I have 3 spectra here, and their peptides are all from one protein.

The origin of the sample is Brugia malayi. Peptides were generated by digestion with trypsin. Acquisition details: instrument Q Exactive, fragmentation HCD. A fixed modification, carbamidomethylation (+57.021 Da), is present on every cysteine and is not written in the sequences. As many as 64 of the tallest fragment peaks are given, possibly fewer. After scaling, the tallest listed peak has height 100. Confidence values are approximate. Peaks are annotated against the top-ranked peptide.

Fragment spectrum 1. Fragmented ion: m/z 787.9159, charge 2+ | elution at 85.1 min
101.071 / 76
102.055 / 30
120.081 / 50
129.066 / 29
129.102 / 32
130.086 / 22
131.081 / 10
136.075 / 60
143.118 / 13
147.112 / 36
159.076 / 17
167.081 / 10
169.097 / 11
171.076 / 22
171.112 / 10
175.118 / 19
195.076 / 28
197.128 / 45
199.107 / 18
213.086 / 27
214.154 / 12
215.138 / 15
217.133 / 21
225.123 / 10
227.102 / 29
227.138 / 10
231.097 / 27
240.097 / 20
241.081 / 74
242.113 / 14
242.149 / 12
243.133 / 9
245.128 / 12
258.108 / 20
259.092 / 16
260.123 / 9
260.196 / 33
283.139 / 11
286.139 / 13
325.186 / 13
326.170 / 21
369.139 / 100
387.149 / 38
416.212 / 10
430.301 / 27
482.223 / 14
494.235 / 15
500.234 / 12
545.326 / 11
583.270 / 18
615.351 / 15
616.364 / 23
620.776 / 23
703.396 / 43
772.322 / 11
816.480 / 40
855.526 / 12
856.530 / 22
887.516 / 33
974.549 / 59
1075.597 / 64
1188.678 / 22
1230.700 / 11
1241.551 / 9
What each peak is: 147.11 y1, 260.20 y2, 430.30 y4, 545.33 y5, 616.36 y6, 703.40 y7, 816.48 y8, 887.52 y9, 974.55 y10, 1075.60 y11, 1188.68 y12, 259.09 b2, 387.15 b3, 500.23 b4, 129.10 y1-H2O, 130.09 y1-NH3, 241.08 b2-H2O, 369.14 b3-H2O, 482.22 b4-H2O, 583.27 b5-H2O, 102.06 a1, 231.10 a2, 131.08 SA-CO internal, 143.12 GI-CO internal, 159.08 SA internal, 171.11 GI internal, 197.13 LT-H2O internal, 214.15 QL-CO internal, 215.14 LT internal, 240.10 EQ-H2O internal, 242.11 TSA-H2O internal, 242.15 QL internal, 258.11 EQ internal, 260.12 TSA internal, 286.14 DGI internal, 101.07 Q immonium
Leading candidate: EEQLTSALSADGILK
Chance of being right: 99%
Alternatives: none

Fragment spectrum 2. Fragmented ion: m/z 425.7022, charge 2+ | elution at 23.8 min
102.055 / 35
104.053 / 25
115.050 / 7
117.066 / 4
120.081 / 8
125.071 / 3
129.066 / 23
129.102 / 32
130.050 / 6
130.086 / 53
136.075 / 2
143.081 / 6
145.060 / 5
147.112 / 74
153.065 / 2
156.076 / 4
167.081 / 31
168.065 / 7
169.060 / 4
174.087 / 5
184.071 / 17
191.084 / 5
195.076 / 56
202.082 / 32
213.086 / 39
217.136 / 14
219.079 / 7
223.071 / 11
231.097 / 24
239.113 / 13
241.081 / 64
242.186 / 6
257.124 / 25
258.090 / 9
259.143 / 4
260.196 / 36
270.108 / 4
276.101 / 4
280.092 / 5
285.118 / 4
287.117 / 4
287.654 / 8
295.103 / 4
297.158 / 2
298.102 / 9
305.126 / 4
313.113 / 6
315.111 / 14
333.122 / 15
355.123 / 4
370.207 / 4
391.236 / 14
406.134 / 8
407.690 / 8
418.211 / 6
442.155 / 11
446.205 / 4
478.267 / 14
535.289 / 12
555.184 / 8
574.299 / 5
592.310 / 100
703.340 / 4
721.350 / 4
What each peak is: 147.11 y1, 260.20 y2, 391.24 y3, 478.27 y4, 535.29 y5, 592.31 y6, 721.35 y7, 129.10 y1-H2O, 130.09 y1-NH3, 242.19 y2-H2O, 259.14 y5-H2O^2, 574.30 y6-H2O, 287.65 y6-H2O^2, 703.34 y7-H2O, 241.08 b2-H2O, 298.10 b3-H2O, 355.12 b4-H2O, 442.16 b5-H2O, 102.06 a1, 231.10 a2, 115.05 GG internal, 117.07 GS-CO internal, 145.06 GS internal, 184.07 GGS-H2O internal, 191.08 SM-CO internal, 202.08 GGS internal, 219.08 SM internal, 258.09 GSM-H2O internal, 276.10 GSM internal, 333.12 GGSM internal, 104.05 M immonium
Leading candidate: EEGGSMIK
Chance of being right: 99%
Alternatives: none

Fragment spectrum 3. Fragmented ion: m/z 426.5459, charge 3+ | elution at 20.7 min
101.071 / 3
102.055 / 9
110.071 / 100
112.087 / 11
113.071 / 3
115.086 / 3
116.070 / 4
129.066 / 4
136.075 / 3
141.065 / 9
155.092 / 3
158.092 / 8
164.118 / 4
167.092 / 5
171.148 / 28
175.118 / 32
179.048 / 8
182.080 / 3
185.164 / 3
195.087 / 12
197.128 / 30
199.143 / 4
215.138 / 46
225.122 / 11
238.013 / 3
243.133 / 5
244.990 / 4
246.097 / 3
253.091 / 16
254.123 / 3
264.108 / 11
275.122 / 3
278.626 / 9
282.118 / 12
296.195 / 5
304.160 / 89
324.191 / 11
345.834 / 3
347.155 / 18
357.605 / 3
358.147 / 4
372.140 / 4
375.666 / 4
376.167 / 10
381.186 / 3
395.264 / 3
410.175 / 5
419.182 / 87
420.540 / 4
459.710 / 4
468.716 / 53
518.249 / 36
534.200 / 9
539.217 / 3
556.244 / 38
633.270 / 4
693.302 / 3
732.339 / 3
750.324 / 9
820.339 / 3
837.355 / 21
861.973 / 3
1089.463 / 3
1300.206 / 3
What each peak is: 175.12 y1, 304.16 y2, 419.18 y3, 556.24 y4, 278.63 y4^2, 693.30 y5, 347.16 y5^2, 750.32 y6, 375.67 y6^2, 837.36 y7, 468.72 y8^2, 518.25 y9^2, 345.83 y9^3, 243.13 b2, 158.09 y1-NH3, 539.22 y4-NH3, 410.18 y7-H2O^2, 459.71 y8-H2O^2, 225.12 b2-H2O, 324.19 b3-H2O, 102.06 a1, 215.14 a2, 420.54 parent-H2O^3, 167.09 GH-CO internal, 171.15 VV-CO internal, 195.09 GH internal, 199.14 VV internal, 253.09 HD internal, 264.11 SGH-H2O internal, 275.12 HH internal, 282.12 SGH internal, 381.19 VSGH internal, 110.07 H immonium, 112.09 R-NH3 immonium
Leading candidate: ELVVSGHHDER
Chance of being right: 99%
Alternatives: none

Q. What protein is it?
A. Bm16888 (Bm16888, A0A0H5SQC3).

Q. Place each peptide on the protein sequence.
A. ELVVSGHHDER (90-100), EEGGSMIK (101-108), EEQLTSALSADGILK (123-137).

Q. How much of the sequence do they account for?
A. Coverage: 34 of 180 residues, 19%.